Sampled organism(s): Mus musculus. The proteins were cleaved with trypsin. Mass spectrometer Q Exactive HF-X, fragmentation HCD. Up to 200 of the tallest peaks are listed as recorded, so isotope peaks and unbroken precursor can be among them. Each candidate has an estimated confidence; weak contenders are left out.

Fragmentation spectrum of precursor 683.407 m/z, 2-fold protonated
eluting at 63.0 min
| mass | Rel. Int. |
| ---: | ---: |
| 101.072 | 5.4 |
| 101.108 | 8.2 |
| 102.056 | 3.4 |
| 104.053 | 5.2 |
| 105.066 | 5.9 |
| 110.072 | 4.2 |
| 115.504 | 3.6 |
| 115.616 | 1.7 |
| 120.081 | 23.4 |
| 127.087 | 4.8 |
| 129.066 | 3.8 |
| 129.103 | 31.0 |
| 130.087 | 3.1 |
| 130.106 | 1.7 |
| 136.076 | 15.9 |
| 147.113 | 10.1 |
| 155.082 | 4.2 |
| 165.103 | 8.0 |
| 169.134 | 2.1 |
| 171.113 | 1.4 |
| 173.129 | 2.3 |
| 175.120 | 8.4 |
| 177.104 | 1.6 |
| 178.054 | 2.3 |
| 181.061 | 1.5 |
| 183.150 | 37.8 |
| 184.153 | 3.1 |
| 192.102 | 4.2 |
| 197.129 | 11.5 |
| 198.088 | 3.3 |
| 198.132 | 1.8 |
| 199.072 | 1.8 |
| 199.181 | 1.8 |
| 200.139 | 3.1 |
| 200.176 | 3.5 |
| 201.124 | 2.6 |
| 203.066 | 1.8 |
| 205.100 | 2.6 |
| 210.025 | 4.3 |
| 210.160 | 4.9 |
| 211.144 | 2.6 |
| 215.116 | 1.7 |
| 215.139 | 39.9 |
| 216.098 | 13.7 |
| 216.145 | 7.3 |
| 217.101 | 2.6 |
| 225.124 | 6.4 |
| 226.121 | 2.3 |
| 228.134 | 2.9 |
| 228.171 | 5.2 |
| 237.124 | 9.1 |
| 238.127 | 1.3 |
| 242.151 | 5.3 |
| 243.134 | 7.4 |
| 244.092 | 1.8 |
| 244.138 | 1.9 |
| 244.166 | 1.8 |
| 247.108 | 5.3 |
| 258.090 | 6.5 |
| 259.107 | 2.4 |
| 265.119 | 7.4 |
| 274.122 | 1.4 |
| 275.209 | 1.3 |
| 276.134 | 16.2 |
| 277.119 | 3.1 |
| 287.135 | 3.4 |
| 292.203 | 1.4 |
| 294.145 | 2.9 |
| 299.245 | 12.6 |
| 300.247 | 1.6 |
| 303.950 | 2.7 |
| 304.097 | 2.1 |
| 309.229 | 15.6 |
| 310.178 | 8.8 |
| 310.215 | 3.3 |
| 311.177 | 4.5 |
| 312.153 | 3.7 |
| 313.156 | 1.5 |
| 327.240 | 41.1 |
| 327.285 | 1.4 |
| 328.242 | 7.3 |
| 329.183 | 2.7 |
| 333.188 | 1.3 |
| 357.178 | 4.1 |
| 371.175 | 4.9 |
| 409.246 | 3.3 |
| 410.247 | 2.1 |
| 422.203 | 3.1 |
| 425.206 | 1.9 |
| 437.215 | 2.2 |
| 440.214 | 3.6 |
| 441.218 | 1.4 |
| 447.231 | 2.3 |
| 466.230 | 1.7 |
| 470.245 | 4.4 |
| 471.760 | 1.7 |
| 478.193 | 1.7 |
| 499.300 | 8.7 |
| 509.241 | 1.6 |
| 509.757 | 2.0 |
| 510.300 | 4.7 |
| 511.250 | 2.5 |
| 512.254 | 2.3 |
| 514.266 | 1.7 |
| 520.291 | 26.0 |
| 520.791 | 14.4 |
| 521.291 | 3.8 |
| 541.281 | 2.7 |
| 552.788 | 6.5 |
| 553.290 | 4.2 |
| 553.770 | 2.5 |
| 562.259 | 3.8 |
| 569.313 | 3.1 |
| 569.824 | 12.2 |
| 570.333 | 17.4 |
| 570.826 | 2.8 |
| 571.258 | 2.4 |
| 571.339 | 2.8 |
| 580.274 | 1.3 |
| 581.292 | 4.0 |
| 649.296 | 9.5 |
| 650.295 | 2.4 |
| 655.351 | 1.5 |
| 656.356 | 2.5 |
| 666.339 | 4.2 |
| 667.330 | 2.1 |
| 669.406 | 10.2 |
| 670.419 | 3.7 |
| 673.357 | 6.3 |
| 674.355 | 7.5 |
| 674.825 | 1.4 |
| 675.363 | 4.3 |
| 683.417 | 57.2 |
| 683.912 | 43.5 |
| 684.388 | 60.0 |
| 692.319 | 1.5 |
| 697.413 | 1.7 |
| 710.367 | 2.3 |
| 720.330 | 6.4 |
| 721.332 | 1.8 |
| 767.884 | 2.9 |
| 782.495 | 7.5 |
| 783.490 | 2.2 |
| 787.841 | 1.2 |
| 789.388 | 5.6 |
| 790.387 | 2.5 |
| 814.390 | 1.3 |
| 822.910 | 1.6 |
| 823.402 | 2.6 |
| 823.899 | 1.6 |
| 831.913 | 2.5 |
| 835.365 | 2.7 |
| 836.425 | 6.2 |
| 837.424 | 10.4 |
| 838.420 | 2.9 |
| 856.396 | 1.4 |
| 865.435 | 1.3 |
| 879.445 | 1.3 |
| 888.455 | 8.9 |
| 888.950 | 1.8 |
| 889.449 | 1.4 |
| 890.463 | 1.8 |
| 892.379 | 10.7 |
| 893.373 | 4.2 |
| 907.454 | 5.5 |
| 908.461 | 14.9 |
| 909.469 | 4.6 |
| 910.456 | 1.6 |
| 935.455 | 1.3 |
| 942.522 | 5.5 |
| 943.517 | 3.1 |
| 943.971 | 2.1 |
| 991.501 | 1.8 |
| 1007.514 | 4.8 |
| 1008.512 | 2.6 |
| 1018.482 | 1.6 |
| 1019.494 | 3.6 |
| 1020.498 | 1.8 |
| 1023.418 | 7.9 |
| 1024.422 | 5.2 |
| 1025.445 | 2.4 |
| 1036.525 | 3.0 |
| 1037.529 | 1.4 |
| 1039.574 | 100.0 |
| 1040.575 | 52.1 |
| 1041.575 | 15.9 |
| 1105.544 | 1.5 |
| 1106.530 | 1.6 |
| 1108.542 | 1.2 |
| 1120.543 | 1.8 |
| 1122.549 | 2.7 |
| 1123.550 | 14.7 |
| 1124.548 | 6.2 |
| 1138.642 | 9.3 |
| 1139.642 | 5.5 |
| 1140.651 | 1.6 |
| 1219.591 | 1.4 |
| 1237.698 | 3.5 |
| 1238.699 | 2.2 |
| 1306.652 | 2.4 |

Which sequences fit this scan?
KVVPC(cam)LVAPVAGR
ID confidence: very strong, 99%

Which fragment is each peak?
175.120 = y1 +R | 499.300 = y5 | 570.333 = y6 +A | 669.406 = y7 +V | 782.495 = y8 +L | 942.522 = y9 +C(cam) | 471.760 = y9(2+) | 1039.574 = y10 +P | 520.291 = y10(2+) | 1138.642 = y11 +V | 569.824 = y11(2+) | 228.171 = b2 +KV | 327.240 = b3 +V | 697.413 = b6 +PC(cam)L | 215.116 = y2-NH3 | 210.160 = b2-H2O | 211.144 = b2-NH3 | 309.229 = b3-H2O | 310.215 = b3-NH3 | 101.108 = a1 | 200.176 = a2 | 299.245 = a3 | 228.134 = int. VAG | 371.175 = int. PC(cam)L | 470.245 = int. VPC(cam)L | 541.281 = int. PC(cam)LVA | 300.247 = a3 13C | 328.242 = b3 13C | 520.791 = y10(2+) 13C | 521.291 = y10(2+) 13C2 | 571.339 = y6 13C | 943.517 = y9 13C | 1040.575 = y10 13C | 1041.575 = y10 13C2 | 1139.642 = y11 13C | 1140.651 = y11 13C2
Probable second peptide in the scan: EISQAYYTVYK/2 at m/z 682.84, with 147.113 = y1 | 243.134 = b2 | 310.178 = y2 | 409.246 = y3 | 673.357 = y5 | 836.425 = y6 | 907.454 = y7 | 1122.549 = y9